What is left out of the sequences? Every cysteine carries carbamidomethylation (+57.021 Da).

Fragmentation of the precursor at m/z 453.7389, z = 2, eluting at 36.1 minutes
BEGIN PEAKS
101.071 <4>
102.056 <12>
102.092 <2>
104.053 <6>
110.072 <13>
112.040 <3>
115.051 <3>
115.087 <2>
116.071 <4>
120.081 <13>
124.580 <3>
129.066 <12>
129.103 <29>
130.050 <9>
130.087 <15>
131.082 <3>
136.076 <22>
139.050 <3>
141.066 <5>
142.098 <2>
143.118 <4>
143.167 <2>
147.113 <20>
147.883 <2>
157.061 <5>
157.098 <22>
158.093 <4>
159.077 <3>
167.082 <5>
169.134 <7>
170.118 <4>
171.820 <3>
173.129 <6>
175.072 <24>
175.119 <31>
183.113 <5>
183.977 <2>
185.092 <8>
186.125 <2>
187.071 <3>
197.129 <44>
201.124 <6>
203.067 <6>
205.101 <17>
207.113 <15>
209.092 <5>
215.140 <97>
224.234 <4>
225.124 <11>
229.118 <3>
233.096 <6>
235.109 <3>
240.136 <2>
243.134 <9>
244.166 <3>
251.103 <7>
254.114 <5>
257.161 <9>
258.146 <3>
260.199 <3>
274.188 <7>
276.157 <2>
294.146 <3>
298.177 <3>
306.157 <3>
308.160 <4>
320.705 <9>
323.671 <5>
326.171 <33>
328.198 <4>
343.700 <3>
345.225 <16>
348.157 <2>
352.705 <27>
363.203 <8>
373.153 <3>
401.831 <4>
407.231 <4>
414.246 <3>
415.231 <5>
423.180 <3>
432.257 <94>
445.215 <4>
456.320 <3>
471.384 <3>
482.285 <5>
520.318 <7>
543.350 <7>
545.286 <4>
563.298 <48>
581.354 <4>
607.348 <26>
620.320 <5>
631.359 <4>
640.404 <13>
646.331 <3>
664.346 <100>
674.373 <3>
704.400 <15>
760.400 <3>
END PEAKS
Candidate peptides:
1) EITMSAVR	0.99
PTMs: none
Calculated monoisotopic mass: 905.4641 Da
Error: -0.9 ppm
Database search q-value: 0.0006
Fragment annotation: {"a1": 102.056, "Imm-M": 104.053, "int SA-CO": 131.082, "int SA-H2O": 141.066, "y1-NH3": 158.093, "int SA": 159.077, "y1": 175.119, "int TM-CO": 205.101, "a2": 215.140, "b2-H2O": 225.124, "int TM": 233.096, "int SAV-H2O": 240.136, "b2": 243.134, "y2-NH3": 257.161, "int SAV": 258.146, "y2": 274.188, "y6-H2O^2+": 323.671, "b3-H2O": 326.171, "y3-NH3": 328.198, "y3": 345.225, "y4-H2O": 414.246, "y4-NH3": 415.231, "y4": 432.257, "y5-H2O": 545.286, "y5": 563.298, "y6-H2O": 646.331, "y6": 664.346, "y7-NH3": 760.400}

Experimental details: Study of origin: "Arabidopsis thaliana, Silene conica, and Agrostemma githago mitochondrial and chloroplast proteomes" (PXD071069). Sample details: organism: Arabidopsis thaliana; strain: Col-0; material: purified chloroplasts from rosette leaves; time: about 9 weeks after sowing; medium: potting mix, short day (10 h light); extract: PreOmics iST lysis, S-trap tryptic digest. enzyme=trypsin. The instrument was Q Exactive HF, and the fragmentation method was HCD.